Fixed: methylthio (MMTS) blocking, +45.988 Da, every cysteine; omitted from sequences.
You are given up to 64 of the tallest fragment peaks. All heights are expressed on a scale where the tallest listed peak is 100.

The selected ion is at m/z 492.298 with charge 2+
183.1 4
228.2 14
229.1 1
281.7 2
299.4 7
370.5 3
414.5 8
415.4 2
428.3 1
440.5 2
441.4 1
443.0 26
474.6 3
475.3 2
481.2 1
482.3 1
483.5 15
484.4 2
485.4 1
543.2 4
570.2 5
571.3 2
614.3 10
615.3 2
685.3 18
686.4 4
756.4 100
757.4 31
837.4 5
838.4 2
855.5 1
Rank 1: VKAAAEGPLK
Match probability: 99%
Elemental formula: C44H78N12O13; Calculated monoisotopic mass: 982.5811 Da; Cleavages seen: 7 of 9; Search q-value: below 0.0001; From protein: Glyceraldehyde-3-phosphate dehydrogenase (BEMITA_LOCUS8177, M9V879); Location: 259-268; Protein's organism: Bemisia tabaci; Order taken from the database: G7-L9
Labelled peaks: 756.4 y8, 757.4 y8 isotope, 443.0 y9^2+, 685.3 y7, 483.5 p-H2O^2+, 228.2 b2, 614.3 y6, 414.5 y4, 837.4 b9, 570.2 b6, 686.4 y7 isotope, 543.2 y5, 615.3 y6 isotope, 838.4 b9 isotope, 571.3 b6 isotope, 415.4 y4 isotope

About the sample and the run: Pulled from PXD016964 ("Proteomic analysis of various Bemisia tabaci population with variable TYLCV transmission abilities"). In terms of species, the sample is from Bemisia tabaci. Digestion enzyme: trypsin. What were the spectra measured on? LTQ Orbitrap Velos. Fragment m/z values are accurate only to about 0.5.